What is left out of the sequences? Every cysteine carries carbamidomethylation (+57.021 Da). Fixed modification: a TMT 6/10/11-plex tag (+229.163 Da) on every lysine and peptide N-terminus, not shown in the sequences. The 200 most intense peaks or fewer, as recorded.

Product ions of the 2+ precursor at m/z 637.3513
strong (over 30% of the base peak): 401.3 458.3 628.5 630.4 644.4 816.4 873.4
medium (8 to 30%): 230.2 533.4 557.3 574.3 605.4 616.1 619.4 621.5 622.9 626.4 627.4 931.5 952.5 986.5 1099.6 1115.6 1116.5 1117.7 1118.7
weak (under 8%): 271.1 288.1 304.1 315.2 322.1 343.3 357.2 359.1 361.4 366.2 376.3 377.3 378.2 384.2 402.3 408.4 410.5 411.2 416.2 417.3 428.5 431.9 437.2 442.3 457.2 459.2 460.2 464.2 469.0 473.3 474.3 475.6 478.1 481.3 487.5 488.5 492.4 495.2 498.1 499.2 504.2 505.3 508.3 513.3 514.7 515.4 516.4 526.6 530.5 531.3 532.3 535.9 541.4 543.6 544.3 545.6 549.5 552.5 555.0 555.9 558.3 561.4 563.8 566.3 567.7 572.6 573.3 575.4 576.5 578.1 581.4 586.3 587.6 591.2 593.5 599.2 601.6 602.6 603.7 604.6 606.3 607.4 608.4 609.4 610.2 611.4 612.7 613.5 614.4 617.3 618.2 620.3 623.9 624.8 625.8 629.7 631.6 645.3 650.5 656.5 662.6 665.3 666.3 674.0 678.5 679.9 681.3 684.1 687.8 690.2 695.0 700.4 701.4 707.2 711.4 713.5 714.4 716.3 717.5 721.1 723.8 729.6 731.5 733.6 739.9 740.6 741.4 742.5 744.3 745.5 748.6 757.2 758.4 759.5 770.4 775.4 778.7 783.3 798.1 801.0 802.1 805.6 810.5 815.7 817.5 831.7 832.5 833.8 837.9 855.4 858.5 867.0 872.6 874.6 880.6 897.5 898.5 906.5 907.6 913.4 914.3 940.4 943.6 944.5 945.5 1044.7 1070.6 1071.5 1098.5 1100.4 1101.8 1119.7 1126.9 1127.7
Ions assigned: 288.1 y2, 315.2 a1, 343.3 b1, 384.2 y3-17, 401.3 y3, 402.3 y3 13C, 458.3 b2, 459.2 b2 13C, 515.4 b3, 626.4 y5-18, 628.5 parent-18^2, 630.4 b4, 631.6 b4 13C, 644.4 y5, 645.3 y5 13C, 758.4 b5, 759.5 y6, 816.4 y7, 817.5 y7 13C, 873.4 b6, 874.6 b6 13C, 913.4 y8-18, 931.5 y8, 986.5 b7, 1099.6 b8
Match: LDGN(deam)QDLIR (prob. 99%)
Modifications: deamidation on N4
Mass error: +0.3 ppm
Explained intensity: 50%
Protein's organism: Homo sapiens
Stretches of unproven order: none

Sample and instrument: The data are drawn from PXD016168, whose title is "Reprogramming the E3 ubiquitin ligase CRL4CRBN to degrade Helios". The sample was sourced from Homo sapiens. Recorded for this sample: run type: fraction series; strain: Jurkat; material: cells; health: T-cell acute lymphoblastic leukemia cell line; time: 4 hours; tmt channels: vehicle (DMSO) x3, ALV1 1 µM, ALV2 1 µM; fraction: 7. The digesting enzyme was trypsin. Peptides were fragmented with CID and the spectra were recorded on Orbitrap Fusion Lumos. Expect fragment mass errors of up to 0.5 m/z.